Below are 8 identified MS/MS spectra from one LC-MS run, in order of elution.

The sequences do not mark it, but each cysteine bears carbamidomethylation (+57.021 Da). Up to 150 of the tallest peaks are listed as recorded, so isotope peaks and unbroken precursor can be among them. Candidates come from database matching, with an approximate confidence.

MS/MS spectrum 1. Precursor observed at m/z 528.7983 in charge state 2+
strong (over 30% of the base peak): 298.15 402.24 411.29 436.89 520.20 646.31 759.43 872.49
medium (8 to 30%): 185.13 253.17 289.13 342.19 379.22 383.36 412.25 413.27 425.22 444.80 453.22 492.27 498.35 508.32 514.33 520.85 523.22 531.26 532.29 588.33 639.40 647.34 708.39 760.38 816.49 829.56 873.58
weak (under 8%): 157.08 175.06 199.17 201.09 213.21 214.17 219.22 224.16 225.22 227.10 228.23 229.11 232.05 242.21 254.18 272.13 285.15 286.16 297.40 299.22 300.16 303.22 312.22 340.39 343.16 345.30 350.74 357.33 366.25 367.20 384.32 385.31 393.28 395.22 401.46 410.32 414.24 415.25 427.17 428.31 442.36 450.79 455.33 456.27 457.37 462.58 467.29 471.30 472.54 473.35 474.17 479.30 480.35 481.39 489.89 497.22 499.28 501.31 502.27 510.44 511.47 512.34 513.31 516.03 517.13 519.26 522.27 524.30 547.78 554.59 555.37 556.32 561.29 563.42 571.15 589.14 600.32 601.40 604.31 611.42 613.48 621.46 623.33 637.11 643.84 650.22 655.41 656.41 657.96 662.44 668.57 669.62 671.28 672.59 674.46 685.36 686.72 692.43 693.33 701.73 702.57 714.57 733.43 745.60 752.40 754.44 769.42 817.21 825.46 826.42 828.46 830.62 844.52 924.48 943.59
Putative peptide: LAILDPMAGR [high]
Modifications: none
Elemental formula: C46H81N13O13S
Precursor error: +2.2 ppm
Share of listed intensity explained: 50%
Observed mass: 1055.582 Da
Matched peaks:
| m/z | ion |
|---|---|
| 175.06 | y1+ |
| 185.13 | b2+ |
| 232.05 | y2+ |
| 285.15 | y3-H2O+ |
| 286.16 | y3-NH3+ |
| 298.15 | b3+ |
| 303.22 | y3+ |
| 383.36 | a4+ |
| 393.28 | b4-H2O+ |
| 411.29 | b4+ |
| 412.25 | b4+ isotope |
| 436.89 | y8++ |
| 498.35 | a5+ |
| 508.32 | b5-H2O+ |
| 514.33 | y5-NH3+ |
| 520.20 | parent-H2O++ |
| 531.26 | y5+ |
| 623.33 | b6+ |
| 646.31 | y6+ |
| 647.34 | y6+ isotope |
| 754.44 | b7+ |
| 759.43 | y7+ |
| 760.38 | y7+ isotope |
| 825.46 | b8+ |
| 826.42 | b8+ isotope |
| 872.49 | y8+ |
| 873.58 | y8+ isotope |
| 943.59 | y9+ |

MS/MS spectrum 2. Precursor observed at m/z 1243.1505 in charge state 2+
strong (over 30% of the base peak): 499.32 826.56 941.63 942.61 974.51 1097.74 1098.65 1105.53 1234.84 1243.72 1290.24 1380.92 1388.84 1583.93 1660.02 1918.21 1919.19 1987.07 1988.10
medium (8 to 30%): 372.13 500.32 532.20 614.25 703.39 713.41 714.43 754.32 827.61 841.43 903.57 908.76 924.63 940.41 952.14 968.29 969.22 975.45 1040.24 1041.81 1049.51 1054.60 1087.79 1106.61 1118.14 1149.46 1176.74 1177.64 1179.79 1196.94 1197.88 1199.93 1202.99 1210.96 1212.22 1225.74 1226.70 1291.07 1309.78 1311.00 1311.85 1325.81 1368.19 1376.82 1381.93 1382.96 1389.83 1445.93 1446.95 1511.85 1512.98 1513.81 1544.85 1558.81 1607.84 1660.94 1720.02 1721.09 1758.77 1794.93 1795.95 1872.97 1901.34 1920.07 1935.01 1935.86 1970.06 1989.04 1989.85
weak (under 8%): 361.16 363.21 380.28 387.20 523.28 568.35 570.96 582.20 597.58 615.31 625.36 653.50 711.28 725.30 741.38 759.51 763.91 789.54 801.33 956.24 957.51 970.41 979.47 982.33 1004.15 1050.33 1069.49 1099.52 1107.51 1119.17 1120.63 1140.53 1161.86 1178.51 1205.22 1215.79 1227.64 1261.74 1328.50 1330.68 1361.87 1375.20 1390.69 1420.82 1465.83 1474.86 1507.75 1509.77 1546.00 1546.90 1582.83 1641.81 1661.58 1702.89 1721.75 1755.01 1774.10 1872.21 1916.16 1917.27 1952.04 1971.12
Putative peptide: LHETSPTHAMALVGVDLVDGAPVR [high]
Modifications: none
Elemental formula: C108H177N31O34S
Precursor error: +2.8 ppm
Share of listed intensity explained: 55%
Observed mass: 2484.286 Da
Matched peaks:
| m/z | ion |
|---|---|
| 380.28 | b3+ |
| 499.32 | y5+ |
| 500.32 | y5+ isotope |
| 568.35 | b5+ |
| 614.25 | y6+ |
| 615.31 | y6+ isotope |
| 713.41 | y7+ |
| 826.56 | y8+ |
| 827.61 | y8+ isotope |
| 903.57 | b8+ |
| 924.63 | y9-NH3+ |
| 941.63 | y9+ |
| 974.51 | b9+ |
| 975.45 | b9+ isotope |
| 1087.79 | b10-H2O+ |
| 1097.74 | y11+ |
| 1098.65 | y11+ isotope |
| 1105.53 | b10+ |
| 1106.61 | b10+ isotope |
| 1118.14 | y22++ |
| 1176.74 | b11+ |
| 1177.64 | b11+ isotope |
| 1179.79 | y12-NH3+ |
| 1196.94 | y12+ |
| 1261.74 | a12+ |
| 1309.78 | y13+ |
| 1380.92 | y14+ |
| 1381.93 | y14+ isotope |
| 1388.84 | b13+ |
| 1389.83 | b13+ isotope |
| 1445.93 | b14+ |
| 1511.85 | y15+ |
| 1512.98 | y15+ isotope |
| 1544.85 | b15+ |
| 1546.00 | b15+ isotope |
| 1582.83 | y16+ |
| 1641.81 | b16-H2O+ |
| 1660.02 | b16+ |
| 1660.94 | b16+ isotope |
| 1720.02 | y17+ |
| 1721.09 | y17+ isotope |
| 1755.01 | b17-H2O+ |
| 1872.21 | b18+ |
| 1918.21 | y19+ |
| 1919.19 | y19+ isotope |
| 1987.07 | b19+ |
| 1988.10 | b19+ isotope |

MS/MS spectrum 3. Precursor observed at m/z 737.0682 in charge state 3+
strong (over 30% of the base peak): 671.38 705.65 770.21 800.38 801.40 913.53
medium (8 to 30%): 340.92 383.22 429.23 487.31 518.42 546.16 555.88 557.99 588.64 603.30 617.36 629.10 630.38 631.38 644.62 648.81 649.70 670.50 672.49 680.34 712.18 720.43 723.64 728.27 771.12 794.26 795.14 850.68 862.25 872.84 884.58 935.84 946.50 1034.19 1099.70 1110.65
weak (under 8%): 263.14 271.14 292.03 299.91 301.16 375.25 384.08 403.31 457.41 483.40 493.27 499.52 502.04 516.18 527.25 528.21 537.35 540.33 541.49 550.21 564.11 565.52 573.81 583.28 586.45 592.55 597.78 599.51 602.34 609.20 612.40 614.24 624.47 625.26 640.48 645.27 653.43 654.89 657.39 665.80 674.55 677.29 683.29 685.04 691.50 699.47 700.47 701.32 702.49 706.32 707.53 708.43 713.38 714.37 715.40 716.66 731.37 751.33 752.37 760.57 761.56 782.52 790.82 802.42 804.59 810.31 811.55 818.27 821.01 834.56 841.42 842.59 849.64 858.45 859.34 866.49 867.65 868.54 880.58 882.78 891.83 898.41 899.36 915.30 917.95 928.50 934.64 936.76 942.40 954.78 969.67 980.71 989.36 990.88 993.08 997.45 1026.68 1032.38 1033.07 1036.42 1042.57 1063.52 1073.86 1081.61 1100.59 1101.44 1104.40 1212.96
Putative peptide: RIAAGQLGMVLWLEPSPAGDK [high]
Modifications: none
Elemental formula: C99H161N27O28S
Precursor error: +4.6 ppm
Share of listed intensity explained: 39%
Observed mass: 2208.183 Da
Matched peaks:
| m/z | ion |
|---|---|
| 487.31 | y5+ |
| 555.88 | b11++ |
| 648.81 | b12++ |
| 671.38 | y7+ |
| 672.49 | y7+ isotope |
| 705.65 | b13++ |
| 770.21 | b14++ |
| 800.38 | y8+ |
| 801.40 | y8+ isotope |
| 862.25 | b16++ |
| 913.53 | y9+ |
| 946.50 | b18++ |
| 1099.70 | y10+ |
| 1100.59 | y10+ isotope |
| 1110.65 | b11+ |

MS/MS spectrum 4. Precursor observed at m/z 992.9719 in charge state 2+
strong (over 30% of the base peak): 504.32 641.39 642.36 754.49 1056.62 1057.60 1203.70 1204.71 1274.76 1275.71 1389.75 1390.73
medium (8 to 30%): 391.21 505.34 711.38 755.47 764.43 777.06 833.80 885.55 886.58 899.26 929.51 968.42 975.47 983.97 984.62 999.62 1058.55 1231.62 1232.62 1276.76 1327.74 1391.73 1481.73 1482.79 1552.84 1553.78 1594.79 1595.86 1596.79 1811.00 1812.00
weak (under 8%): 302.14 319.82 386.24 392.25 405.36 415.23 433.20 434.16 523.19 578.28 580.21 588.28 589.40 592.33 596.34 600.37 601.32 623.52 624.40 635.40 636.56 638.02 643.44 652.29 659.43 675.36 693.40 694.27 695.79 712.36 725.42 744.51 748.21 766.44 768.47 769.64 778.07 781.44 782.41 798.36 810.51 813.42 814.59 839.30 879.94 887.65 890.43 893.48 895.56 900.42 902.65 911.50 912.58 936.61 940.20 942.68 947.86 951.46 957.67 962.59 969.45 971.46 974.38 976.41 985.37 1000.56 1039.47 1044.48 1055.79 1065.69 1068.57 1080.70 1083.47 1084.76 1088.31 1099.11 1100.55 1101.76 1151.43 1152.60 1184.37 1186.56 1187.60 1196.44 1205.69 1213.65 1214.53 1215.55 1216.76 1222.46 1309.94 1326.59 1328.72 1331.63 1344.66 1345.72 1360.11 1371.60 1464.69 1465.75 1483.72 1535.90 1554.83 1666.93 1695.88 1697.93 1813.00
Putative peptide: TSMLYDAFGNMIHLTDR [high]
Modifications: none
Elemental formula: C86H133N23O27S2
Precursor error: +5.5 ppm
Share of listed intensity explained: 69%
Observed mass: 1983.929 Da
Matched peaks:
| m/z | ion |
|---|---|
| 302.14 | b3-H2O+ |
| 391.21 | y3+ |
| 392.25 | y3+ isotope |
| 405.36 | a4+ |
| 415.23 | b4-H2O+ |
| 433.20 | b4+ |
| 504.32 | y4+ |
| 505.34 | y4+ isotope |
| 578.28 | b5-H2O+ |
| 596.34 | b5+ |
| 641.39 | y5+ |
| 642.36 | y5+ isotope |
| 693.40 | b6-H2O+ |
| 711.38 | b6+ |
| 712.36 | b6+ isotope |
| 754.49 | y6+ |
| 755.47 | y6+ isotope |
| 764.43 | b7-H2O+ |
| 777.06 | y13++ |
| 782.41 | b7+ |
| 833.80 | y14++ |
| 885.55 | y7+ |
| 899.26 | y15++ |
| 911.50 | b8-H2O+ |
| 929.51 | b8+ |
| 968.42 | b9-H2O+ |
| 969.45 | b9-H2O+ isotope |
| 983.97 | parent-H2O++ |
| 999.62 | y8+ |
| 1000.56 | y8+ isotope |
| 1056.62 | y9+ |
| 1057.60 | y9+ isotope |
| 1083.47 | b10-NH3+ |
| 1100.55 | b10+ |
| 1203.70 | y10+ |
| 1204.71 | y10+ isotope |
| 1213.65 | b11-H2O+ |
| 1214.53 | b11-NH3+ |
| 1231.62 | b11+ |
| 1232.62 | b11+ isotope |
| 1274.76 | y11+ |
| 1275.71 | y11+ isotope |
| 1326.59 | b12-H2O+ |
| 1327.74 | b12-NH3+ |
| 1328.72 | b12-NH3+ isotope |
| 1344.66 | b12+ |
| 1345.72 | b12+ isotope |
| 1389.75 | y12+ |
| 1390.73 | y12+ isotope |
| 1464.69 | b13-NH3+ |
| 1481.73 | b13+ |
| 1482.79 | b13+ isotope |
| 1552.84 | y13+ |
| 1553.78 | y13+ isotope |
| 1594.79 | b14+ |
| 1595.86 | b14+ isotope |
| 1695.88 | b15+ |
| 1811.00 | b16+ |

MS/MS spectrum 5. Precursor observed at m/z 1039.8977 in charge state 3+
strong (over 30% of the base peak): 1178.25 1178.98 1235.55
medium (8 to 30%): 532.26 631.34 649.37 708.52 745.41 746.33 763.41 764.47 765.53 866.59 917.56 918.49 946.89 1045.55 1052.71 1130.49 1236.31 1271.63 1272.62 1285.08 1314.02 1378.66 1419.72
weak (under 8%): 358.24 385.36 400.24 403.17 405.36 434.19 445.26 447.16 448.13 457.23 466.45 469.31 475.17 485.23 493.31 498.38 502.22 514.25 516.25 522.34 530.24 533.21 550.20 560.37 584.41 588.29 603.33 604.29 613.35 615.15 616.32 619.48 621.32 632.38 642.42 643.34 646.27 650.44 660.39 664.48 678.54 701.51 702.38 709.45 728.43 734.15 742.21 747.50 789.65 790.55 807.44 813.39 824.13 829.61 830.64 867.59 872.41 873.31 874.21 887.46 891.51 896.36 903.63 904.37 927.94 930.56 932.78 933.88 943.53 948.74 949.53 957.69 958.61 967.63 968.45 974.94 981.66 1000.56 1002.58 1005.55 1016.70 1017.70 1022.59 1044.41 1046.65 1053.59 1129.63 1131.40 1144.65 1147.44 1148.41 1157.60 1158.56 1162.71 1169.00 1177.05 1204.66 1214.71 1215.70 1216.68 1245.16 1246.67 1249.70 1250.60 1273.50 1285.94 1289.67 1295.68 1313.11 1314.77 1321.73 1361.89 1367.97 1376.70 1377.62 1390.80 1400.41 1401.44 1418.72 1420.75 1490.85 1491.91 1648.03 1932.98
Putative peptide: ESLYGVNPPQQVQVIHYIADTGPLLPLR [high]
Modifications: none
Elemental formula: C143H225N37O41
Precursor error: +1.7 ppm
Share of listed intensity explained: 31%
Observed mass: 3116.671 Da
Matched peaks:
| m/z | ion |
|---|---|
| 385.36 | y3+ |
| 493.31 | b4+ |
| 498.38 | y4+ |
| 532.26 | b5-H2O+ |
| 533.21 | b5-H2O+ isotope |
| 550.20 | b5+ |
| 631.34 | b6-H2O+ |
| 649.37 | b6+ |
| 650.44 | b6+ isotope |
| 708.52 | y6+ |
| 709.45 | y6+ isotope |
| 745.41 | b7-H2O+ |
| 746.33 | b7-NH3+ |
| 763.41 | b7+ |
| 764.47 | b7+ isotope |
| 765.53 | y7+ |
| 866.59 | y8+ |
| 867.59 | y8+ isotope |
| 903.63 | y16++ |
| 981.66 | y9+ |
| 1052.71 | y10+ |
| 1053.59 | y10+ isotope |
| 1129.63 | y20++ |
| 1178.25 | y21++ |
| 1235.55 | y22++ |
| 1285.08 | y23++ |
| 1295.68 | b12-NH3+ |

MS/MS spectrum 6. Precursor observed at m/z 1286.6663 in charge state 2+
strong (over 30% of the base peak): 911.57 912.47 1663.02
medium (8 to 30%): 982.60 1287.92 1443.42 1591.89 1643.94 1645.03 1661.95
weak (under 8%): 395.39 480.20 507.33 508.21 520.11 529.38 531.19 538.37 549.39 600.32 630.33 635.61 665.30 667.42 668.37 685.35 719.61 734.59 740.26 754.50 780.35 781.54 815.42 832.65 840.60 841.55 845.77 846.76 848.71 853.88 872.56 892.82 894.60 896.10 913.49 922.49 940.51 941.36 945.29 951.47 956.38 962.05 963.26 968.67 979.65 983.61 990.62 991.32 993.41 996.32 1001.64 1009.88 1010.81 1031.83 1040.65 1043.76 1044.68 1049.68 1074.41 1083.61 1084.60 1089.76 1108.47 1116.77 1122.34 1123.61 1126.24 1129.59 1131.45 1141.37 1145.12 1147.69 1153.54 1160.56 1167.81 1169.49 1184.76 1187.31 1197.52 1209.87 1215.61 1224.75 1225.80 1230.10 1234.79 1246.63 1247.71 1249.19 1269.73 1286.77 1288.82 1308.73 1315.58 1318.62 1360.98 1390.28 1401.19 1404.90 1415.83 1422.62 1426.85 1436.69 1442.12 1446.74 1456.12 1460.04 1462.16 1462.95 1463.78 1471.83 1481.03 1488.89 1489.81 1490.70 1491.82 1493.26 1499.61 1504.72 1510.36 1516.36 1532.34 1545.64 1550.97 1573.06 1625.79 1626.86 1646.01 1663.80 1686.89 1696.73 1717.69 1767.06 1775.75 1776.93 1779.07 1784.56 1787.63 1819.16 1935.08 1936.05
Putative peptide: AEALVLLSDVDSLYTAPPSTPGAER [fairly high]
Modifications: none
Elemental formula: C113H182N28O40
Precursor error: +4.4 ppm
Share of listed intensity explained: 44%
Observed mass: 2571.318 Da
Matched peaks:
| m/z | ion |
|---|---|
| 529.38 | y5+ |
| 630.33 | y6+ |
| 781.54 | y15++ |
| 911.57 | y9+ |
| 912.47 | y9+ isotope |
| 982.60 | y10+ |
| 1083.61 | y11+ |
| 1246.63 | y12+ |
| 1308.73 | b13-H2O+ |
| 1446.74 | y14+ |
| 1471.83 | b14-H2O+ |
| 1489.81 | b14+ |
| 1643.94 | b16-H2O+ |
| 1661.95 | b16+ |
| 1663.02 | b16+ isotope |

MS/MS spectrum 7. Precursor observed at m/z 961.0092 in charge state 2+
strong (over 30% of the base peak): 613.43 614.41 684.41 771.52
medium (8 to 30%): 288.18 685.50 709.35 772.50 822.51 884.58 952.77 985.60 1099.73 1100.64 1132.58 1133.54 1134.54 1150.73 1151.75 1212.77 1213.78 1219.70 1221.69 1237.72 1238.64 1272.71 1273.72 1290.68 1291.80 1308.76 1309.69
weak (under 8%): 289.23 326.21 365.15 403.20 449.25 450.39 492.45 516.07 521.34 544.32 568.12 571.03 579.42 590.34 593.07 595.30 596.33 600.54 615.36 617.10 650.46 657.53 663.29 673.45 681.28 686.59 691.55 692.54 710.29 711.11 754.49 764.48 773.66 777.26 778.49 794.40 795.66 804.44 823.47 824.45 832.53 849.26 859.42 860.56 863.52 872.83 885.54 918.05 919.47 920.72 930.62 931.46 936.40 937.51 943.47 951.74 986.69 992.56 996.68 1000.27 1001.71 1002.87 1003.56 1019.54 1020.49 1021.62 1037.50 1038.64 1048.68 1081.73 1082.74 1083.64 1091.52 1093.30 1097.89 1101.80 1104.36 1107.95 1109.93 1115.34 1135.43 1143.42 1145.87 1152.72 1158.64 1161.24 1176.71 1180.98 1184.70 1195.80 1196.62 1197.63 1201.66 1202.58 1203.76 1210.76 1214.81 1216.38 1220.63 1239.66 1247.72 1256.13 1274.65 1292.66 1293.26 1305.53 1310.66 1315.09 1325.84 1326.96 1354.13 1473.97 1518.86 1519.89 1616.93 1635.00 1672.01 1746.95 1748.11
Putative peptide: GEFDFILNTISAPIDLR [high]
Modifications: none
Elemental formula: C88H137N21O27
Precursor error: +2.4 ppm
Share of listed intensity explained: 71%
Observed mass: 1920.004 Da
Matched peaks:
| m/z | ion |
|---|---|
| 288.18 | y2+ |
| 403.20 | y3+ |
| 449.25 | b4+ |
| 596.33 | b5+ |
| 613.43 | y5+ |
| 614.41 | y5+ isotope |
| 684.41 | y6+ |
| 685.50 | y6+ isotope |
| 709.35 | b6+ |
| 710.29 | b6+ isotope |
| 771.52 | y7+ |
| 772.50 | y7+ isotope |
| 804.44 | b7-H2O+ |
| 822.51 | b7+ |
| 884.58 | y8+ |
| 885.54 | y8+ isotope |
| 919.47 | b8-NH3+ |
| 936.40 | b8+ |
| 937.51 | b8+ isotope |
| 985.60 | y9+ |
| 986.69 | y9+ isotope |
| 1019.54 | b9-H2O+ |
| 1020.49 | b9-NH3+ |
| 1021.62 | b9-NH3+ isotope |
| 1037.50 | b9+ |
| 1038.64 | b9+ isotope |
| 1081.73 | y10-H2O+ |
| 1082.74 | y10-NH3+ |
| 1083.64 | y10-NH3+ isotope |
| 1099.73 | y10+ |
| 1100.64 | y10+ isotope |
| 1132.58 | b10-H2O+ |
| 1133.54 | b10-NH3+ |
| 1134.54 | b10-NH3+ isotope |
| 1150.73 | b10+ |
| 1151.75 | b10+ isotope |
| 1195.80 | y11-NH3+ |
| 1212.77 | y11+ |
| 1213.78 | y11+ isotope |
| 1219.70 | b11-H2O+ |
| 1237.72 | b11+ |
| 1238.64 | b11+ isotope |
| 1290.68 | b12-H2O+ |
| 1308.76 | b12+ |
| 1309.69 | b12+ isotope |
| 1325.84 | y12+ |
| 1616.93 | b15-NH3+ |

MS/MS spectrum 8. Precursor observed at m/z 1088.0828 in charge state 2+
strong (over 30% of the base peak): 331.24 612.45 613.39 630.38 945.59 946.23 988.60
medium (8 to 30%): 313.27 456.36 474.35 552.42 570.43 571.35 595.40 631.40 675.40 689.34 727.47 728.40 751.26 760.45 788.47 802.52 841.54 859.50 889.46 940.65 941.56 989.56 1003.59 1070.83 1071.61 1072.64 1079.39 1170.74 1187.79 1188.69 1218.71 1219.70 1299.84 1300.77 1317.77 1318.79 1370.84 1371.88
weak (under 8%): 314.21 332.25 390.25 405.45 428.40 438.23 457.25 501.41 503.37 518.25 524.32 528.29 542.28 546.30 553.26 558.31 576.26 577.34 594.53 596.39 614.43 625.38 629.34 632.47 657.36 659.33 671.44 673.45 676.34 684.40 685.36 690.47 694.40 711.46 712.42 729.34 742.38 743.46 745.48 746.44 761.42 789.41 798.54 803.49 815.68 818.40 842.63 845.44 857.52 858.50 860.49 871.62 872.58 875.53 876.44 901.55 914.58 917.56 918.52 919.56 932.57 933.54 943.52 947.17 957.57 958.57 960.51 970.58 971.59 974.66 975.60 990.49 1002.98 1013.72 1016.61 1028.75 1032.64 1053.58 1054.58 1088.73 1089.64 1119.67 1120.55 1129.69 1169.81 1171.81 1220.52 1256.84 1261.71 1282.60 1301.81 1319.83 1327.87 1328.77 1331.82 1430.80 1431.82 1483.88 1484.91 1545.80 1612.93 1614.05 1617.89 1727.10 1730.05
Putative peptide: VADFIELAEVMVLDALDRR [high]
Modifications: none
Elemental formula: C96H159N25O30S
Precursor error: +4.8 ppm
Share of listed intensity explained: 53%
Observed mass: 2174.151 Da
Matched peaks:
| m/z | ion |
|---|---|
| 313.27 | y2-H2O+ |
| 331.24 | y2+ |
| 528.29 | b5-H2O+ |
| 546.30 | b5+ |
| 612.45 | y5-H2O+ |
| 630.38 | y5+ |
| 631.40 | y5+ isotope |
| 657.36 | b6-H2O+ |
| 675.40 | b6+ |
| 676.34 | b6+ isotope |
| 727.47 | y6-H2O+ |
| 728.40 | y6-NH3+ |
| 729.34 | y6-NH3+ isotope |
| 745.48 | y6+ |
| 751.26 | y13++ |
| 760.45 | a7+ |
| 788.47 | b7+ |
| 789.41 | b7+ isotope |
| 841.54 | b8-H2O+ or y7-NH3+ |
| 858.50 | y7+ |
| 859.50 | b8+ |
| 860.49 | b8+ isotope |
| 940.65 | y8-NH3+ |
| 941.56 | y8-NH3+ isotope |
| 945.59 | y16++ |
| 957.57 | y8+ |
| 970.58 | b9-H2O+ |
| 988.60 | b9+ |
| 989.56 | b9+ isotope |
| 1071.61 | y9-NH3+ |
| 1072.64 | y9-NH3+ isotope |
| 1079.39 | parent-H2O++ |
| 1170.74 | y10-NH3+ |
| 1171.81 | y10-NH3+ isotope |
| 1187.79 | y10+ |
| 1188.69 | y10+ isotope |
| 1218.71 | b11+ |
| 1219.70 | b11+ isotope |
| 1317.77 | b12+ |
| 1318.79 | b12+ isotope |
| 1370.84 | y12-NH3+ |
| 1430.80 | b13+ |
| 1431.82 | b13+ isotope |
| 1483.88 | y13-NH3+ |
| 1484.91 | y13-NH3+ isotope |
| 1545.80 | b14+ |
| 1612.93 | y14-NH3+ |
| 1614.05 | y14-NH3+ isotope |
| 1730.05 | b16+ |

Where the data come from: The sample material stems from Cutibacterium granulosum DSM 20700. Digest: trypsin. Instrument: Orbitrap Fusion Lumos; fragmentation: CID. MS2 resolution: low (0.5 m/z tolerance).